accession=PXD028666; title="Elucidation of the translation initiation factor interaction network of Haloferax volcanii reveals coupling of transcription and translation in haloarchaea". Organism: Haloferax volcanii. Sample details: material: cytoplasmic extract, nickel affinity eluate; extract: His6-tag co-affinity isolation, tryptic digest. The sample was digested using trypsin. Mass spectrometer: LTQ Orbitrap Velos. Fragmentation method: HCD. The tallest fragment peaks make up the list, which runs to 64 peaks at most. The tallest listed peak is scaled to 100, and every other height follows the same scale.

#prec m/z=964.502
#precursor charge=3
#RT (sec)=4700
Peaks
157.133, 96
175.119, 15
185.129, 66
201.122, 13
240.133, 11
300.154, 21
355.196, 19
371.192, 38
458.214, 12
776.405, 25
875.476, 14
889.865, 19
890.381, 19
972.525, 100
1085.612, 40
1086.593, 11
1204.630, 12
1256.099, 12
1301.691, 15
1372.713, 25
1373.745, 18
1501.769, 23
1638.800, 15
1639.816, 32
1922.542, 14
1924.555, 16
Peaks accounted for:
175.119,y1 +R
776.405,y6
875.476,y7 +V
972.525,y8 +P
1085.612,y9 +I
1301.691,y11 +TD
1372.713,y12 +A
1501.769,y13 +E
1204.630,y22^2+
185.129,b2 +AI
371.192,b4 +AD
458.214,y3-NH3
157.133,a2
300.154,IAD internal
355.196,PEK internal
Interpretation: AIADLGTGSPEKLHEATDIPVSTIHYR
Probability: 0.90
Mods: none
Molecular formula: C127H203N35O42
From protein: Lrp/AsnC family transcriptional regulator (FQA18_02725, A0A558GEG8)
Taxon: Haloferax volcanii
Precursor neutral mass: 2890.484 Da
Residues whose order the peaks leave open: A1-I2, A3-D4, G6-H14, T17-D18, S22-Y26